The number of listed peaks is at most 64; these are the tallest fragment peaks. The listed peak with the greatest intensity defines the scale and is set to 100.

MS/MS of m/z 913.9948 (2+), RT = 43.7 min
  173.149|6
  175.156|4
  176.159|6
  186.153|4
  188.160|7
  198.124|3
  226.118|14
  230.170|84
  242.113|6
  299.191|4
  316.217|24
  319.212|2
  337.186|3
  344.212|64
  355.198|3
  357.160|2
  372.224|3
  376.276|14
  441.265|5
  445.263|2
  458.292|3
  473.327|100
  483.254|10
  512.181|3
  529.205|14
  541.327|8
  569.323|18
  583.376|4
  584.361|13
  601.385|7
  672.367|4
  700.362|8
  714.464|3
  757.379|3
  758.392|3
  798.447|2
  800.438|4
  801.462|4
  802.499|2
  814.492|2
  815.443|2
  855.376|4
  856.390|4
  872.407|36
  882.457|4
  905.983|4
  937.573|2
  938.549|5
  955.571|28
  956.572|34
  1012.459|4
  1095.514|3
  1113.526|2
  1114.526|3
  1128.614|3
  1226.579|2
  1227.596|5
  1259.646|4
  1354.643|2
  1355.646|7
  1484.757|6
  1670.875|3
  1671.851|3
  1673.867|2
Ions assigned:
mz,ion
198.124,PQ-CO internal
226.118,PQ internal
230.170,tag ion
242.113,PGS internal
316.217,a1
344.212,b1
355.198,PGSL internal
357.160,PQM internal
376.276,y1
441.265,b2
473.327,y2
483.254,PGSLQ internal
529.205,PQMGD internal
541.327,a3
569.323,b3
583.376,y3-H2O
584.361,y3-NH3
601.385,y3
672.367,a4
700.362,b4
714.464,y4
757.379,b5
855.376,b6-NH3
872.407,b6
937.573,y7-H2O
938.549,y7-NH3
955.571,y7
956.572,y7 iso1
1095.514,b9-H2O
1113.526,b9
1114.526,b9 iso1
1354.643,b11
Peptide: (+229.16)-NPQMGDPGSLQPK(+229.16)
ID confidence: firm
Lower-ranked matches: none
Calculated mass: 1825.9762 Da
Precursor mass error: -0.6 ppm
Share of listed intensity explained: 82%
Measured neutral mass: 1825.975 Da
Order taken from the database: P7-S9

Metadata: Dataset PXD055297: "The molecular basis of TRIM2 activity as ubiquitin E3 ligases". Organisms in this study: Homo sapiens and Mus musculus. Proteins were subjected to digestion with trypsin. Fragmentation method: HCD.